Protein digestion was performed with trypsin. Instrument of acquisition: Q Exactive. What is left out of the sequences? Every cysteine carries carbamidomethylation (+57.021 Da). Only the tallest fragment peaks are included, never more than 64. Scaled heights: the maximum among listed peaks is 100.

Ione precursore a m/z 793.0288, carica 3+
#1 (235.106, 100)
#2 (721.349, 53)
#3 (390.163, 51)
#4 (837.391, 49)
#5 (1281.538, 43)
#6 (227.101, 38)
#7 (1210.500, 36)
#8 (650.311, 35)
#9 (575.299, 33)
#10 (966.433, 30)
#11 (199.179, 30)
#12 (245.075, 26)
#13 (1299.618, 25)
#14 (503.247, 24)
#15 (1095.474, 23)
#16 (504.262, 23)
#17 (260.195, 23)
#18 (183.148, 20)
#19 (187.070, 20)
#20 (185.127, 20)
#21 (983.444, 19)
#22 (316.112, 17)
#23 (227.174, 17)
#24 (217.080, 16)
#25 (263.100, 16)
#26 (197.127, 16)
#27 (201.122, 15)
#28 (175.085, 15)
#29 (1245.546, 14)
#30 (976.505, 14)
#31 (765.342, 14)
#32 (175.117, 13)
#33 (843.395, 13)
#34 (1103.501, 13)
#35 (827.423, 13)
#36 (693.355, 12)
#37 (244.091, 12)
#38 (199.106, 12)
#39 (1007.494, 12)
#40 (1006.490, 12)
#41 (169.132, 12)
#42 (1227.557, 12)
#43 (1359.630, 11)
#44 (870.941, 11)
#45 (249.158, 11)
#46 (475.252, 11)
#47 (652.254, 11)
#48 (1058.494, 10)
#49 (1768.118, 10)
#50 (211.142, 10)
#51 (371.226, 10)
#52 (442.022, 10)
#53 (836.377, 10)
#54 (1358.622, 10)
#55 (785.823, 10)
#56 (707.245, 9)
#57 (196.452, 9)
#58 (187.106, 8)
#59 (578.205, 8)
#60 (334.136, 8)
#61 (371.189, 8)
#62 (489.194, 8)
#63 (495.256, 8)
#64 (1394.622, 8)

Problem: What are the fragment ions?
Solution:
* 260.20 = y2
* 504.26 = y4
* 575.30 = y5
* 837.39 = y7
* 966.43 = y8
* 1095.47 = y9
* 1210.50 = y10
* 1281.54 = y11
* 1394.62 = y12
* 263.10 = b2
* 489.19 = b4
* 652.25 = b5
* 765.34 = b6
* 983.44 = b8
* 371.23 = y3-H2O
* 235.11 = a2
* 316.11 = int. ADE
* 334.14 = int. DFA
* 371.19 = int. AIAD
* 390.16 = int. PEY
* 495.26 = int. YIFA
* 503.25 = int. PEYI
* 650.31 = int. PEYIF
* 721.35 = int. PEYIFA

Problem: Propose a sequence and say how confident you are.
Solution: DFPEYIFAIADEEDFADELK
Confidence in the match: very strong